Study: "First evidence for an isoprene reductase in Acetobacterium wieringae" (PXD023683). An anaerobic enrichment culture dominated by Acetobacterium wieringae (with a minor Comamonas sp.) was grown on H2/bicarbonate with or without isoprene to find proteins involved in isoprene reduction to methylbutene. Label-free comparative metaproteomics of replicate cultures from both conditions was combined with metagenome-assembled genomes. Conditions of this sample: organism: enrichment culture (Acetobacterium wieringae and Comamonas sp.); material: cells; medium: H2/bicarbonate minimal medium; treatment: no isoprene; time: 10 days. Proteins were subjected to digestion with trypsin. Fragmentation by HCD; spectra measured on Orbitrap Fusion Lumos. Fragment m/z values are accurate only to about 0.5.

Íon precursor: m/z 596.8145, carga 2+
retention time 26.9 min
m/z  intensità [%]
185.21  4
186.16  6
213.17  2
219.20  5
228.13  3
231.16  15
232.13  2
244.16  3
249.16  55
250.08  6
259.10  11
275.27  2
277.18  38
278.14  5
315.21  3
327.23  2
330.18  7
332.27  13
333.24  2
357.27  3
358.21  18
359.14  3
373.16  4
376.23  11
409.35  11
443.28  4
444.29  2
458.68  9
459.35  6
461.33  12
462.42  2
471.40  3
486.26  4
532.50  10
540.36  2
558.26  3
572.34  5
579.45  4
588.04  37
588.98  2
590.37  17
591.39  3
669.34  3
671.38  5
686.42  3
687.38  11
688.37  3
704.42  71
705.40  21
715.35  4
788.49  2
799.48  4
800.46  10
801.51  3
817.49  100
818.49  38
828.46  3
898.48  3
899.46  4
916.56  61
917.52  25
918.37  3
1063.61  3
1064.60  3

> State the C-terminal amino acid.
K = lysine.

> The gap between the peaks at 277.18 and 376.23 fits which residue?
The observed gap, 99.05, agrees with the residue mass of valine (V), 99.07.

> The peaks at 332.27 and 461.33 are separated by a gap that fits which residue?
Gap: 129.06 | Match: glutamate (E) | Residue mass: 129.04

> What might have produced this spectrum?
#1 EFVLNEEGKK - 99%

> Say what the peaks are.
y7 817.49 | y6 704.42 | y8 916.56 | a2 249.16 | b2 277.18 | y7 iso1 818.49 | prec-H2O²⁺ 588.04 | y8 iso1 917.52 | y6 iso1 705.40 | b3-H2O 358.21 | y5 590.37 | y3 332.27 | y4 461.33 | b3 376.23 | b2-H2O 259.10 | y6-NH3 687.38 | y7²⁺ 409.35 | y7-NH3 800.46 | y9²⁺ 532.50 | y8²⁺ 458.68 | y5-H2O 572.34 | y7-H2O 799.48 | y4-H2O 443.28 | y8-NH3 899.46 | b6-NH3 715.35 | y5 iso1 591.39 | y6-NH3 iso1 688.37 | y6-H2O 686.42 | y9 1063.61 | b4-H2O 471.40 | y8-H2O 898.48 | b3-H2O iso1 359.14 | y3-NH3 315.21 | y7-NH3 iso1 801.51 | y4 iso1 462.42 | y2 275.27

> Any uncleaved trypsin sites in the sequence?
Missed sites: 1, after K9.